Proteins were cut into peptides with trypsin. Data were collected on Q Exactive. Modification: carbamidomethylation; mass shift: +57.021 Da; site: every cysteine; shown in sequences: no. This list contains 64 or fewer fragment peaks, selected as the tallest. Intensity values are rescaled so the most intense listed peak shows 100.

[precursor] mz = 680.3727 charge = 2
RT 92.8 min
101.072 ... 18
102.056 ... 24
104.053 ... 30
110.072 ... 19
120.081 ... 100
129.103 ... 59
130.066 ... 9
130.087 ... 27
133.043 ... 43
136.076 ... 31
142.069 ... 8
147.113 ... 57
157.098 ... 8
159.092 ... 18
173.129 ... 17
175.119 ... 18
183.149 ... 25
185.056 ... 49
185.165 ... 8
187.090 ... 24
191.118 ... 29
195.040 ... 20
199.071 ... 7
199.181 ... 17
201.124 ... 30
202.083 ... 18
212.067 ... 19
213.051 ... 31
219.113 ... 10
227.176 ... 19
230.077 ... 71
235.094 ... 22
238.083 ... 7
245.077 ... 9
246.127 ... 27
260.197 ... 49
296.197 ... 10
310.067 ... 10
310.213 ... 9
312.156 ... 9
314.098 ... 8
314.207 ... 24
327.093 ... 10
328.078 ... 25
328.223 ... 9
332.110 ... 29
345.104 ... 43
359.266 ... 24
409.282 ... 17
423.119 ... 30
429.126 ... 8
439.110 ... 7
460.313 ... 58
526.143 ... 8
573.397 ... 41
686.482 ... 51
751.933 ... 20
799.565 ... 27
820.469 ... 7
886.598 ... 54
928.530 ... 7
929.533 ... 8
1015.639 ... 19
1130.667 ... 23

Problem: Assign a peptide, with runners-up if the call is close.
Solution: DNDESLLLTVLK
Probability correct: 0.99

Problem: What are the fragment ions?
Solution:
immonium E 102.056
y1-18 129.103
y1-17 130.087
y1 147.113
internal SL-28 173.129
internal LL-28 199.181
internal SL 201.124
a2 202.083
b2-18 212.067
b2-17 213.051
internal LL 227.176
b2 230.077
internal DE 245.077
y2 260.197
internal SLL-18 296.197
internal LLT-18 310.213
internal DES-18 314.098
internal SLL 314.207
b3-18 327.093
b3-17 328.078
internal LLT 328.223
internal DES 332.110
b3 345.104
y3 359.266
y4 460.313
y5 573.397
y6 686.482
y7 799.565
y8 886.598
y9 1015.639
y10 1130.667

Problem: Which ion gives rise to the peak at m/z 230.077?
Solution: m/z 230.077 represents b2, namely the first 2 residues (DN), charge 1+.

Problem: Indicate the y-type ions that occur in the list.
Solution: y1, y2, y3, y4, y5, y6, y7, y8, y9 and y10.

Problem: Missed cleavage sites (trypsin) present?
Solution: The peptide contains none.